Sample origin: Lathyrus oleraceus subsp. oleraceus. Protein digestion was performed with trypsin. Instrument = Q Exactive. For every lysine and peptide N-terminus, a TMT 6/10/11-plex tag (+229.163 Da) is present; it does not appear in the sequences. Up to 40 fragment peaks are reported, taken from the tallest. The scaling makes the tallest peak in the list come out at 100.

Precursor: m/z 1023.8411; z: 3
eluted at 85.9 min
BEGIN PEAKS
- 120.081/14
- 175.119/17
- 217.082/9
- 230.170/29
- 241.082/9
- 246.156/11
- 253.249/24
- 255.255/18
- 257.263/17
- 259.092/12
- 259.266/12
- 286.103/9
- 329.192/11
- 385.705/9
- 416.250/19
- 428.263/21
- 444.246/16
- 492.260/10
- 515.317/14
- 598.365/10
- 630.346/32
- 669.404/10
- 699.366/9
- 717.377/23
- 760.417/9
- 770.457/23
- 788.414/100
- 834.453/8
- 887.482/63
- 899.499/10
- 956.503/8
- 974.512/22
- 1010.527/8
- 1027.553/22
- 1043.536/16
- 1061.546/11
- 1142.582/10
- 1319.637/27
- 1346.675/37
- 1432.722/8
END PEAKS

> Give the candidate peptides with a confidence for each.
1. WVDSAVSSEELVQGFDQETAAVVM[Oxidation]AR - high, 99%

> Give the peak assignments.
120.081 imm F | 175.119 y1 | 217.082 int. SE | 230.170 tag ion | 241.082 int. EE-H2O | 246.156 y2 | 259.092 int. EE | 329.192 y3-CH4SO | 416.250 b1 | 428.263 y4-CH4SO | 492.260 y4 | 515.317 b2 | 598.365 y6-CH4SO | 630.346 b3 | 669.404 y7-CH4SO | 699.366 b4-H2O | 717.377 b4 | 760.417 a5 | 770.457 y8-CH4SO | 788.414 b5 | 834.453 y8 | 887.482 b6 | 899.499 y9-CH4SO | 956.503 b7-H2O | 974.512 b7 | 1027.553 y10-CH4SO | 1043.536 b8-H2O | 1061.546 b8 | 1142.582 y11-CH4SO | 1319.637 b10 | 1346.675 y13-CH4SO | 1432.722 b11

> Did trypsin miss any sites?
There are none.

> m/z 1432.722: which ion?
m/z 1432.722 is identified as b11, representing the first 11 residues (WVDSAVSSEEL), charge 1+.

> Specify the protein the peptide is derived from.
Protein transport protein SEC23 (KIW84_052933, A0A9D4WRD7, Pisum sativum), residues 502 to 527.